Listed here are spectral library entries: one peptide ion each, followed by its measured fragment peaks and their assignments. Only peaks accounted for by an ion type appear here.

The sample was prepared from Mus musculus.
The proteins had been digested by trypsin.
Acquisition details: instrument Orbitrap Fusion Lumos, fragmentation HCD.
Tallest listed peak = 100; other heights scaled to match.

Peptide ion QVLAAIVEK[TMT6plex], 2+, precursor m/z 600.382
157.1336, 6.0 <int LA-28>
185.1284, 10.8 <int LA>
185.1648, 3.5 <int VL-28>
200.1394, 54.0 <a2>
210.1238, 19.0 <b2-18>
211.1078, 4.4 <b2-17>
213.1599, 4.6 <int VL>
228.1343, 29.3 <b2>
230.1702, 27.5 <whole tag>
256.1658, 13.7 <int LAA>
284.1971, 4.4 <int VLA>
323.2081, 13.8 <b3-18>
324.1921, 30.4 <b3-17>
341.2186, 14.0 <b3>
355.2345, 4.3 <int VLAA>
369.2502, 2.9 <int LAAI>
376.2761, 48.9 <y1>
394.2452, 11.2 <b4-18>
395.2292, 23.9 <b4-17>
412.2557, 5.7 <b4>
455.2978, 1.5 <a5>
465.2824, 7.8 <b5-18>
466.2664, 6.8 <b5-17>
483.2929, 3.9 <b5>
487.3083, 6.4 <y2-18>
505.3188, 66.0 <y2>
578.3663, 2.2 <b6-18>
586.3774, 1.9 <y3-18>
604.3873, 100.0 <y3>
699.4608, 1.5 <y4-18>
717.4713, 54.6 <y4>
788.5082, 49.6 <y5>
859.5450, 43.3 <y6>
972.6290, 35.4 <y7>
Est. probability: 99%

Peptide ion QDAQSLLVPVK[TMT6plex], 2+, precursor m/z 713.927
169.1336, 1.8 <int VP-28>
173.1285, 1.3 <int SL-28>
187.0714, 1.2 <int DA>
197.1287, 1.3 <int VP>
200.1030, 3.3 <int AQ>
201.1235, 2.2 <int SL>
216.0981, 2.3 <a2>
226.0823, 3.0 <b2-18>
227.0663, 2.6 <b2-17>
230.1703, 11.4 <whole tag>
244.0929, 6.8 <b2>
287.1354, 1.2 <a3>
297.1196, 4.7 <b3-18>
298.1036, 4.2 <b3-17>
311.1717, 1.6 <int QSL-18>
314.2076, 2.3 <int SLL>
315.1301, 9.6 <b3>
329.1826, 1.3 <int QSL>
376.2761, 29.9 <y1>
402.1620, 1.2 <int DAQS>
425.1782, 3.8 <b4-18>
426.1624, 3.7 <b4-17>
443.1884, 1.4 <b4>
475.3446, 6.9 <y2>
512.2106, 2.3 <b5-18>
513.1941, 3.2 <b5-17>
554.3868, 1.3 <y3-18>
572.3974, 100.0 <y3>
625.2941, 2.7 <b6-18>
643.3054, 1.3 <b6>
671.4657, 23.3 <y4>
738.3785, 1.8 <b7-18>
784.5496, 10.1 <y5>
897.6332, 3.5 <y6>
984.6647, 3.0 <y7>
Est. probability: 99%

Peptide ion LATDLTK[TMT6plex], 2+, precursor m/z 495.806
145.0972, 2.8 <int AT-28>
155.0815, 2.1 <int AT-18>
157.1335, 20.7 <a2>
173.0921, 3.1 <int AT>
185.1284, 21.4 <b2>
187.1440, 1.3 <int LT-28>
189.0869, 5.7 <int TD-28>
199.0715, 2.5 <int TD-18>
201.1234, 4.7 <int DL-28>
215.1391, 1.6 <int LT>
217.0820, 12.0 <int TD>
229.1183, 1.6 <int DL>
230.1702, 13.8 <whole tag>
268.1657, 1.5 <b3-18>
270.1086, 7.1 <int ATD-18>
286.1763, 2.4 <b3>
288.1191, 5.5 <int ATD>
312.1555, 3.1 <int TDL-18>
330.1661, 3.0 <int TDL>
344.2158, 2.1 <y4-18(2+)>
373.2086, 1.4 <a4>
376.2760, 44.8 <y1>
383.1927, 3.3 <b4-18>
394.7397, 1.0 <y5-18(2+)>
401.2034, 3.0 <b4>
430.2582, 2.3 <y6-18(2+)>
459.3132, 3.2 <y2-18>
477.3235, 100.0 <y2>
572.3970, 4.4 <y3-18>
590.4076, 50.1 <y3>
687.4239, 3.6 <y4-18>
705.4343, 32.2 <y4>
788.4715, 3.2 <y5-18>
806.4814, 22.2 <y5>
859.5082, 2.7 <y6-18>
877.5184, 7.3 <y6>
Est. probability: 99%

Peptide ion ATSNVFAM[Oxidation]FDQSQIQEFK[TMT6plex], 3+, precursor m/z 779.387
120.0808, 24.0 <imm(F)>
145.0971, 6.2 <a2>
155.0815, 4.5 <b2-18>
173.0920, 11.6 <b2>
186.1237, 5.1 <int NV-28>
198.0873, 4.7 <int QS-18>
202.0822, 14.1 <int SN>
214.1188, 3.6 <int NV>
216.0979, 11.8 <int QS>
219.0798, 10.7 <int AM[Oxidation]>
219.1127, 4.1 <int FA>
230.1701, 28.1 <whole tag>
240.0978, 5.4 <int QE-18>
242.1134, 6.1 <b3-18>
242.1498, 6.2 <int QI>
244.0926, 6.8 <int DQ>
258.1086, 7.7 <int QE>
263.1027, 5.4 <int FD>
267.1162, 6.3 <int M[Oxidation]F-28>
295.1111, 8.2 <int M[Oxidation]F>
301.1507, 10.9 <int SNV>
303.1299, 4.4 <int TSN>
356.1566, 8.6 <b4-18>
366.1484, 15.7 <int FAM[Oxidation]>
374.1671, 9.1 <b4>
376.2758, 78.7 <y1>
381.7212, 9.9 <y4-18(2+)>
391.1616, 6.8 <int FDQ>
402.1983, 4.2 <int TSNV>
410.1381, 11.8 <int M[Oxidation]FD>
445.2408, 6.3 <a5>
455.2251, 5.8 <b5-18>
456.2089, 6.9 <b5-17>
473.2355, 17.5 <b5>
481.1751, 6.6 <int AM[Oxidation]FD>
523.3441, 100.0 <y2>
538.1967, 5.5 <int M[Oxidation]FDQ>
602.2936, 4.5 <b6-18>
620.3038, 5.3 <b6>
634.3761, 15.1 <y3-18>
652.3865, 74.2 <y3>
691.3400, 4.7 <b7>
762.4338, 13.1 <y4-18>
763.4197, 34.8 <y4-17>
893.5279, 31.0 <y5>
1004.5621, 4.6 <y6-17>
1021.5860, 4.8 <y6>
1022.5883, 5.4 <y6 M+1>
1108.6188, 9.9 <y7>
Est. probability: 99%

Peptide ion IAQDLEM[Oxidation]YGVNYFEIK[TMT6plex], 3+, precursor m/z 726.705
120.0806, 40.3 <imm(F)>
136.0755, 64.5 <imm(Y)>
157.1334, 5.7 <a2>
185.1282, 6.8 <b2>
201.1229, 4.0 <int DL-28>
229.1180, 4.5 <int DL>
230.1700, 28.6 <whole tag>
244.0925, 8.2 <int QD>
249.1232, 7.5 <int FE-28>
259.0744, 3.8 <int EM[Oxidation]-18>
277.0854, 6.9 <int EM[Oxidation]>
277.1183, 8.9 <int FE>
311.1062, 5.1 <int M[Oxidation]Y>
315.1301, 10.3 <int AQD>
358.1609, 4.1 <int DLE>
368.1280, 4.2 <int M[Oxidation]YG>
376.2756, 100.0 <y1>
428.2139, 7.9 <b4>
434.2036, 4.9 <int YGVN>
489.3597, 72.9 <y2>
505.1961, 5.3 <int DLEM[Oxidation]>
600.3915, 10.7 <y3-18>
618.4023, 69.8 <y3>
670.3409, 4.6 <b6>
765.4708, 54.0 <y4>
817.3760, 6.5 <b7>
928.5315, 13.4 <y5>
1037.4596, 4.3 <b9>
1038.4609, 4.5 <b9 M+1>
1042.5762, 7.3 <y6>
Est. probability: 99%